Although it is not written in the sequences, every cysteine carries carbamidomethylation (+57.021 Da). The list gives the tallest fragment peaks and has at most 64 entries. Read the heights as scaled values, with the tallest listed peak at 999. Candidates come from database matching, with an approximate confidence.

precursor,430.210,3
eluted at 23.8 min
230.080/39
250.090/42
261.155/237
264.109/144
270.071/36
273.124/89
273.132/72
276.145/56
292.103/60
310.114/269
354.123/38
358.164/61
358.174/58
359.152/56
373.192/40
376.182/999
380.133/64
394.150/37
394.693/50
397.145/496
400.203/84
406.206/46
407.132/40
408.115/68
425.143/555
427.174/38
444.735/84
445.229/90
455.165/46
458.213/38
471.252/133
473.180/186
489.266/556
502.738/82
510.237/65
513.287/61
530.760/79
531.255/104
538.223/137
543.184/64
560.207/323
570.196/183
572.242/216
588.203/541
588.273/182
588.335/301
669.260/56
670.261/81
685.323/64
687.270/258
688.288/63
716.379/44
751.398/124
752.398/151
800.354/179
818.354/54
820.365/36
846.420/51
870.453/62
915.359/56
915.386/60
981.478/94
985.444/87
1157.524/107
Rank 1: LDGDHYVLN(deam)GGK
Estimated confidence: 0.99
Modified residues: deamidation on N9; Formula: C56H85N15O20; Calculated monoisotopic mass: 1287.6095 Da; Share of listed intensity explained: 46%; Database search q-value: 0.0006; Protein: Acyl-CoA dehydrogenase, short-chain specific (CCNA_01412, A0A0H3C6G8); Organism: Caulobacter vibrioides; Neutral mass: 1287.608 Da; Order taken from the database: G3-D4, G10-K12
Fragment matches: 261.155 is y3, 310.114 is int GDH, 358.174 is y4-H2O, 359.152 is y4-NH3, 376.182 is y4, 425.143 is int DGDH, 444.735 is y8^2, 473.180 is int GDHY, 489.266 is y5, 530.760 is y10^2, 538.223 is b5, 588.273 is y11^2, 588.335 is y6, 751.398 is y7, 800.354 is b7, 1157.524 is y11-H2O

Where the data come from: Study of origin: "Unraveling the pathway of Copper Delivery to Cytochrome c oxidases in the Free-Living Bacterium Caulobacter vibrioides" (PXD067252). The sample analysed here came from Caulobacter vibrioides NA1000. Sample details: strain: NA1000; material: whole cells. Protease: trypsin. Mass spectrometer: timsTOF Pro.